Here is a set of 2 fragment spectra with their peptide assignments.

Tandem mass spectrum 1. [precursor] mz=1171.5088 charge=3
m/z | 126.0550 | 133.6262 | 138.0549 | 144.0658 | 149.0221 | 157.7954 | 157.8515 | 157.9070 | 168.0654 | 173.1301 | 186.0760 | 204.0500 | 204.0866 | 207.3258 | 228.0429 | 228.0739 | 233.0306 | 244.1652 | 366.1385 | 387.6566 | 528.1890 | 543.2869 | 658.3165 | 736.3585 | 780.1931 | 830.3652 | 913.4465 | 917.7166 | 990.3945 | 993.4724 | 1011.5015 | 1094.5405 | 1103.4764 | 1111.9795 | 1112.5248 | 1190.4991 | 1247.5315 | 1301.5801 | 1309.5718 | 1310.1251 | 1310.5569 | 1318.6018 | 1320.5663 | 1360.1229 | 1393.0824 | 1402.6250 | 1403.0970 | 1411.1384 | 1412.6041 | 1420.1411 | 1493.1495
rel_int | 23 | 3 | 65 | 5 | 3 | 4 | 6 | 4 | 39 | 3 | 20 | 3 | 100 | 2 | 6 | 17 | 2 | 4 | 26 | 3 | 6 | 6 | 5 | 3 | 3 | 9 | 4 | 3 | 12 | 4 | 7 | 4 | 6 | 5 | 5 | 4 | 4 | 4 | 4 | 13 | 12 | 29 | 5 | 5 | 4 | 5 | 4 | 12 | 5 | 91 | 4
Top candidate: TVTISDHGTVTYN[+876.3223]GSIC[+57.0215]GDDQNGPK
Reliability: 90%
Labelled peaks: oxonium HexNAc fragment at 138.0549, oxonium HexNAc fragment at 144.0658, oxonium HexNAc-2H2O at 168.0654, a2 at 173.1301, oxonium HexNAc-H2O at 186.0760, oxonium HexNAc at 204.0866, y2 at 244.1652, oxonium HexHexNAc at 366.1385, oxonium Hex2HexNAc at 528.1890, y5 at 543.2869, y6 at 658.3165, b7-H2O at 736.3585, y8 at 830.3652, y9 at 990.3945, b10 at 1011.5015, b11-H2O at 1094.5405, y10 at 1103.4764, y11 at 1190.4991, y12 at 1247.5315, Y0++ at 1318.6018, Y1++ at 1420.1411, Y1+Fuc++ at 1493.1495

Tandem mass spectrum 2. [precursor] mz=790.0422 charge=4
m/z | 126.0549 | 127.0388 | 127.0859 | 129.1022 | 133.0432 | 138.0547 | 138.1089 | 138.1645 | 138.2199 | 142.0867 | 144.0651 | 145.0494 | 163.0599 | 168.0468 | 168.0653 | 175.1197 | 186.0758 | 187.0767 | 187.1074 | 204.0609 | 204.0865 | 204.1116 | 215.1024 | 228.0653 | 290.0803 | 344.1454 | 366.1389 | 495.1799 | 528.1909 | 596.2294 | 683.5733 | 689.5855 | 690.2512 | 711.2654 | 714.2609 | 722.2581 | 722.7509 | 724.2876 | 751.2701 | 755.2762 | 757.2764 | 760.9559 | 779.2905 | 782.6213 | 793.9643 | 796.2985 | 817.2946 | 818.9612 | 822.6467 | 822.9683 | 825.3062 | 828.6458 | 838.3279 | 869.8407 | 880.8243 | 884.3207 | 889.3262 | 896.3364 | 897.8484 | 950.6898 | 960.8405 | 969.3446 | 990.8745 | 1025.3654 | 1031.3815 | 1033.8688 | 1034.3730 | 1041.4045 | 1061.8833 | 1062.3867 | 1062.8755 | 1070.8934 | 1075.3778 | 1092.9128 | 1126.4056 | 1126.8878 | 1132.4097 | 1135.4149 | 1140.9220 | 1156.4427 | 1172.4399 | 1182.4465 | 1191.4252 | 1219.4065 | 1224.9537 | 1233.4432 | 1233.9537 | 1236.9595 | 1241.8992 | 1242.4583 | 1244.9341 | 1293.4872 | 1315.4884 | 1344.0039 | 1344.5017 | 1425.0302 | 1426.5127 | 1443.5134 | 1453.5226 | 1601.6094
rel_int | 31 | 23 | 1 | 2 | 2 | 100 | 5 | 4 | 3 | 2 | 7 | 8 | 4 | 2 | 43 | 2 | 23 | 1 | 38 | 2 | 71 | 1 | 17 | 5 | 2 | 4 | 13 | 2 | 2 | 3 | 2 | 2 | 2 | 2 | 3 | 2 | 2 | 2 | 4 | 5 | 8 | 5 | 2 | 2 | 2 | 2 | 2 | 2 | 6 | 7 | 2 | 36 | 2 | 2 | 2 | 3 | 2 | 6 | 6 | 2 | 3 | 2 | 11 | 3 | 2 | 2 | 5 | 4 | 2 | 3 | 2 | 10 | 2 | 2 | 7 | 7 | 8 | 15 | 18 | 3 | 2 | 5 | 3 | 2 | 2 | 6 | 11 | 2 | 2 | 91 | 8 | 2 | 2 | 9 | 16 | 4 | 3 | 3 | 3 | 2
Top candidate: DVEC[+57.0215]GEGHFC[+57.0215]HDN[+876.3223]QTC[+57.0215]C[+57.0215]R
Reliability: 90%
Labelled peaks: imm. C(cam) at 133.0432, oxonium HexNAc fragment at 138.0547, oxonium HexNAc fragment at 144.0651, oxonium HexNAc-2H2O at 168.0653, y1 at 175.1197, oxonium HexNAc-H2O at 186.0758, oxonium HexNAc-H2O 13C at 187.0767, a2 at 187.1074, oxonium HexNAc at 204.0865, b2 at 215.1024, EC[+57.0215] internal at 290.0803, b3 at 344.1454, oxonium HexHexNAc at 366.1389, y3 at 495.1799, oxonium Hex2HexNAc at 528.1909, y4 at 596.2294, y16+++ at 689.5855, b6 at 690.2512, b12++ at 722.2581, y5 at 724.2876, Y0+++ at 760.9559, b13++ at 779.2905, y12++ at 796.2985, Y1+++ at 828.6458, y6 at 838.3279, y14-NH3++ at 880.8243, b8 at 884.3207, y14++ at 889.3262, Y2+++ at 896.3364, y15-NH3++ at 960.8405, y15++ at 969.3446, y16-NH3++ at 1025.3654, b9 at 1031.3815, y16++ at 1033.8688, y16++ 13C at 1034.3730, Y0++ at 1140.9220, b10 at 1191.4252, y9-NH3 at 1233.4432, Y1++ at 1242.4583, Y1+Fuc++ at 1315.4884, Y2++ at 1344.0039, Y2++ 13C at 1344.5017, Y3++ at 1425.0302, b12 at 1443.5134

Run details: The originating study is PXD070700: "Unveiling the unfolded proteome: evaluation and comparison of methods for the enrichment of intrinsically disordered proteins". Sample source (organism): Homo sapiens. The study evaluates pre-fractionation methods for enriching intrinsically disordered proteins, which resist aggregation under harsh conditions. MDA-MB-231 breast cancer cells were extracted with perchloric acid (or heat) and compared with a total protein extract by label-free proteomics. Sample conditions: strain: MDA-MB-231; material: cells; health: breast adenocarcinoma; medium: DMEM with 10% fetal bovine serum; extract: perchloric acid extraction (5%). Proteolysis was carried out with trypsin. Tandem mass spectra were obtained on Orbitrap Exploris 240 by means of HCD fragmentation.